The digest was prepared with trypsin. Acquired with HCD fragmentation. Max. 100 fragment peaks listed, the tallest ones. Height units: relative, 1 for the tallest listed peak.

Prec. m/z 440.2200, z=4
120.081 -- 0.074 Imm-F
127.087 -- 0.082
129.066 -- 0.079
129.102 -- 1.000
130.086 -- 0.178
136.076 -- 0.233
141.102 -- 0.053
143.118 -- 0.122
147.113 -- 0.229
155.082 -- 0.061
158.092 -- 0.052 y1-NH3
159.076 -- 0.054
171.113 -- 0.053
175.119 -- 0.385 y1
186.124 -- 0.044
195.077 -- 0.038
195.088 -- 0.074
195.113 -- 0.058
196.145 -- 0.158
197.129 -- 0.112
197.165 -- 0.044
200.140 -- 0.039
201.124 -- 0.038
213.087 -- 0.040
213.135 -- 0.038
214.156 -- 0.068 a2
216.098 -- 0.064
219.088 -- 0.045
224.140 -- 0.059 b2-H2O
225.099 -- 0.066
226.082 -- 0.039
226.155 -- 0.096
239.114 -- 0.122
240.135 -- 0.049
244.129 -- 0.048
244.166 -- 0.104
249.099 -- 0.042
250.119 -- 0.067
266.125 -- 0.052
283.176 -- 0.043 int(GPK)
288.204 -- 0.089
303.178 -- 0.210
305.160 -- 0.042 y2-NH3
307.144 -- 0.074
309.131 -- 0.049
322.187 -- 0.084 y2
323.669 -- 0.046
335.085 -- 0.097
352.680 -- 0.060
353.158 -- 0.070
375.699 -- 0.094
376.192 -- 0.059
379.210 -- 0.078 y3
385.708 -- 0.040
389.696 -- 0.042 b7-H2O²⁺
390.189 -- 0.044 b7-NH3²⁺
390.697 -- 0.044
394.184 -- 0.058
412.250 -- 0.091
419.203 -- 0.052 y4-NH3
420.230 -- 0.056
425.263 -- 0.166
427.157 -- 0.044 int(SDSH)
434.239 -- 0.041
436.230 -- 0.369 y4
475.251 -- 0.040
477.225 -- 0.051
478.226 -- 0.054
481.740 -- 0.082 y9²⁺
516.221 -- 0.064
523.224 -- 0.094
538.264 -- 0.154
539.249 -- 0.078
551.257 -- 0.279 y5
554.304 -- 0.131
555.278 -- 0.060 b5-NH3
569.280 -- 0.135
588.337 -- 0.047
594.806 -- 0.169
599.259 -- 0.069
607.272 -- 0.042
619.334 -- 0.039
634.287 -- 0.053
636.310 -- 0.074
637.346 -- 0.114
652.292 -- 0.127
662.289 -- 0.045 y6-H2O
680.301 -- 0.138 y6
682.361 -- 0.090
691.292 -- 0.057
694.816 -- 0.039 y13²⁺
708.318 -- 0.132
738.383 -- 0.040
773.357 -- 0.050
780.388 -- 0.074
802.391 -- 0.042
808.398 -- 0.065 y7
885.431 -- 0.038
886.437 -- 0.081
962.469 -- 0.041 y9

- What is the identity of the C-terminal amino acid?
  That is arginine (R).

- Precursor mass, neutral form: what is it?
  Multiplying (m/z − 1.00728) by 4 gives a neutral mass of 1756.851 Da.

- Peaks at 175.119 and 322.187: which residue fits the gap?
  The spacing comes out at 147.068. That corresponds to phenylalanine (F), residue mass 147.068.

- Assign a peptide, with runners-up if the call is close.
  1. QLKSDSHGPKEDGGFR, probability 0.99

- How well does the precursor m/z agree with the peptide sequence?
  Theoretical m/z 440.2196; mass error +0.9 ppm.